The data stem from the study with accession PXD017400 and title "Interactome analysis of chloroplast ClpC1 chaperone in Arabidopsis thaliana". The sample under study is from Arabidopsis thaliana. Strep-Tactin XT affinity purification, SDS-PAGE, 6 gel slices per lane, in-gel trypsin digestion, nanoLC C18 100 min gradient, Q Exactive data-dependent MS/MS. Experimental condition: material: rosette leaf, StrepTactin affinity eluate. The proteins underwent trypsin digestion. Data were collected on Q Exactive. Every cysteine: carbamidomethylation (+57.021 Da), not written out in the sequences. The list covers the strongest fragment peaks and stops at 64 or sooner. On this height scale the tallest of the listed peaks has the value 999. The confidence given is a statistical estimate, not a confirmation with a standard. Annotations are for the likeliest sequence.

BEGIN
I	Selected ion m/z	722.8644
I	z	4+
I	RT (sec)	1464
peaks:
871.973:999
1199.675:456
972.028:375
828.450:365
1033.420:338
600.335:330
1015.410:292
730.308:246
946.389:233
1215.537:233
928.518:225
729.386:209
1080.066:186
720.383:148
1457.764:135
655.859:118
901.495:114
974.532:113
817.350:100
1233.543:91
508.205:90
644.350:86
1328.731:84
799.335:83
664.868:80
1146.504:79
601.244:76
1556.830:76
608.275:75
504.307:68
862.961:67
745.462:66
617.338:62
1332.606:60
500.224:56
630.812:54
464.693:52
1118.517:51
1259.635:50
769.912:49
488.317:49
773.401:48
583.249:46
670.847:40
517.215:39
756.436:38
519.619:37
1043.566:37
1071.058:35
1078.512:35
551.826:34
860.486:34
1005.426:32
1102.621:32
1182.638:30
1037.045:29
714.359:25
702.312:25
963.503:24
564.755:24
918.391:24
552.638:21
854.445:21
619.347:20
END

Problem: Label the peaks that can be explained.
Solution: y(4) 488.317 | y(6) 745.462 | y(7) 860.486 | y(8) 974.532 | y(9) 1102.621 | y(10) 1199.675 | y(10)^2 600.335 | y(11) 1328.731 | y(11)^2 664.868 | y(12) 1457.764 | y(12)^2 729.386 | y(13) 1556.830 | y(13)^3 519.619 | y(14)^2 828.450 | y(14)^3 552.638 | y(15)^2 871.973 | y(16)^2 928.518 | y(16)^3 619.347 | y(17)^2 972.028 | y(19)^2 1080.066 | y(19)^3 720.383 | b(4) 500.224 | b(6) 730.308 | b(7) 817.350 | b(8) 946.389 | b(9) 1033.420 | b(9)^2 517.215 | b(10) 1146.504 | b(11) 1233.543 | b(12) 1332.606 | y(10)-NH3 1182.638 | y(11)-H2O^2 655.859 | y(13)-H2O^2 769.912 | y(15)-H2O^2 862.961 | y(17)-NH3^2 963.503 | y(19)-H2O^2 1071.058 | b(7)-H2O 799.335 | b(8)-H2O^2 464.693 | b(9)-H2O 1015.410 | b(9)-H2O^2 508.205 | b(10)-H2O^2 564.755 | b(11)-H2O 1215.537 | b(11)-H2O^2 608.275 | a(8) 918.391 | a(9) 1005.426 | a(10) 1118.517

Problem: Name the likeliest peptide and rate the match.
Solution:
* RNDNTESESLSVVEEPKNDKELSLR, 99%

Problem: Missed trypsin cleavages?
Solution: 3; cleavage was missed after R1, K17 and K20.

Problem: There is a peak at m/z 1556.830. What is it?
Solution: m/z 1556.830 corresponds to y(13), i.e. the last 13 residues (VEEPKNDKELSLR), charge 1+.

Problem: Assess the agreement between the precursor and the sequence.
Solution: Theoretical m/z = 722.8613, thus error = +4.3 ppm.

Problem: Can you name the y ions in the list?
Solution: y4, y6, y7, y8, y9, y10, y11, y12, y13, y14, y15, y16, y17 and y19.